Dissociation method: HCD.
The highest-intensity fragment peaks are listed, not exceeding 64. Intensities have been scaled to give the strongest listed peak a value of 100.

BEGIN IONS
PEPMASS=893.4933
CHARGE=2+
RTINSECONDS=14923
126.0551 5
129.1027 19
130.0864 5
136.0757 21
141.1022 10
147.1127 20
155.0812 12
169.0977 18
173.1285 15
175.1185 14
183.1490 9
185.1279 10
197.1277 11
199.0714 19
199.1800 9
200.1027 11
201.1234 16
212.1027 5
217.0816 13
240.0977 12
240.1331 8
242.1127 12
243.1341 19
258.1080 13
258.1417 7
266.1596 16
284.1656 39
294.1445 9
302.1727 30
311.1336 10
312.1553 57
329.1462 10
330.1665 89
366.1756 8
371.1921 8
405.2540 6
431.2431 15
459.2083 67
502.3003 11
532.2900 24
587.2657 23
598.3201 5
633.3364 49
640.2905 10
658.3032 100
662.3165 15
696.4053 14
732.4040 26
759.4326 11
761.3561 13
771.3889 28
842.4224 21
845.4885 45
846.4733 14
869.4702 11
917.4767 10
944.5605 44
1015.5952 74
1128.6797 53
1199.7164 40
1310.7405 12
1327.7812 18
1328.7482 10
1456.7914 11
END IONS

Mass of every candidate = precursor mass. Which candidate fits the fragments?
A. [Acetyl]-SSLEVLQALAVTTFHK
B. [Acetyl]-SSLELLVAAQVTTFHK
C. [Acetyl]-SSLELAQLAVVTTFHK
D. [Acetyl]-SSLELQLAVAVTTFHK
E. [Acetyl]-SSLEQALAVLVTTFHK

Answer: E
Matching b and y ions: 10 for A, 10 for B, 12 for C, 10 for D and 18 for E.

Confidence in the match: 0.99
Matched peaks: y1-18 = 129.10, y1-17 = 130.09, y1 = 147.11, int(SL-28) = 173.13, int(AL) = 185.13, b2-18 = 199.07, int(QA) = 200.10, int(SL) = 201.12, b2 = 217.08, int(EQ-18) = 240.10, int(LE) = 243.13, int(EQ) = 258.11, y2-18 = 266.16, a3 = 302.17, int(EQA-18) = 311.13, b3-18 = 312.16, int(EQA) = 329.15, b3 = 330.17, int(LEQ) = 371.19, y3 = 431.24, b4 = 459.21, y4 = 532.29, b5 = 587.27, y5 = 633.34, b6-18 = 640.29, b6 = 658.30, y6 = 732.40, b7 = 771.39, b8 = 842.42, y7 = 845.49, y8 = 944.56, y9 = 1015.60, y10 = 1128.68, y11 = 1199.72, y12-17 = 1310.74, y12 = 1327.78